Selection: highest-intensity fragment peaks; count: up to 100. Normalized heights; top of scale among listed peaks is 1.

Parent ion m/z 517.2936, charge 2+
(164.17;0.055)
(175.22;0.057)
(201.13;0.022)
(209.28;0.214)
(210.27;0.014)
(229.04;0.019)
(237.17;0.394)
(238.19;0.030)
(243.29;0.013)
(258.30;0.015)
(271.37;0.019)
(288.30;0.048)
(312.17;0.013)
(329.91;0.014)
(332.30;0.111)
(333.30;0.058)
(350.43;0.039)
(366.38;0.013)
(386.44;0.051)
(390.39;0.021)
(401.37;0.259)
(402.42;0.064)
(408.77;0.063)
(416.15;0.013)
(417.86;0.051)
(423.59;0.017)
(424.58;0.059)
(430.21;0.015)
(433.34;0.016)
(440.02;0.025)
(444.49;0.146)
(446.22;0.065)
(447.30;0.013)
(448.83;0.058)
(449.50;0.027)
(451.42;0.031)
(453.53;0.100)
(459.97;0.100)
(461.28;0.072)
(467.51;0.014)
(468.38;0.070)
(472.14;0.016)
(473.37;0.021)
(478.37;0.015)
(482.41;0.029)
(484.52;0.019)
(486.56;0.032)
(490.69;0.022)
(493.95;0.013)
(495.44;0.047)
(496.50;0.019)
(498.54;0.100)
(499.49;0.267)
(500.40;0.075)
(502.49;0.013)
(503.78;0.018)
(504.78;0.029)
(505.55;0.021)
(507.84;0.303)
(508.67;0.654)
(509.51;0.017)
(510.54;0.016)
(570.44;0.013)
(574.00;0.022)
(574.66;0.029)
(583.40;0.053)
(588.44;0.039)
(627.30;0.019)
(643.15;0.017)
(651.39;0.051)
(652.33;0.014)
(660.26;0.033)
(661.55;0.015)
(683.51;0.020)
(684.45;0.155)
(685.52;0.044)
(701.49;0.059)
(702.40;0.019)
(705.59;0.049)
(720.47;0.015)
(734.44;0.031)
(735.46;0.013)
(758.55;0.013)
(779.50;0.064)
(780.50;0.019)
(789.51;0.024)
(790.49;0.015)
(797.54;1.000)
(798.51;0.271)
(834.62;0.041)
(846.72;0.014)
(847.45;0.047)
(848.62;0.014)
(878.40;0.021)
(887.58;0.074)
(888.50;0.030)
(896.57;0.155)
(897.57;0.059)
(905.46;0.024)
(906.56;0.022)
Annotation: 209.28: a2, 237.17: b2, 332.30: b3-H2O, 350.43: b3, 444.49: b8^2, 451.42: b4, 508.67: parent-H2O^2, 583.40: y5, 588.44: b5, 684.45: y6, 685.52: y6 isotope, 701.49: b6, 702.40: b6 isotope, 779.50: y7-H2O, 797.54: y7, 798.51: y7 isotope, 887.58: b8, 888.50: b8 isotope, 896.57: y8, 897.57: y8 isotope
Possible identities:
- HVLTHLGEK - very high
Elemental formula: C46H76N14O13
Intensity explained: 53%
Bond coverage: 7 of 8
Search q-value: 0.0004
Neutral mass: 1032.573 Da

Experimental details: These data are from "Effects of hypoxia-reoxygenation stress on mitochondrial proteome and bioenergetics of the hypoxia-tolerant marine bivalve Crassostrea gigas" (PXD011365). Material from Magallana gigas was analysed. Sample conditions: material: gill mitochondria. Peptides were produced with trypsin as the protease. Fragmentation method: CID. The fragment scans are low resolution (about ±0.5 m/z).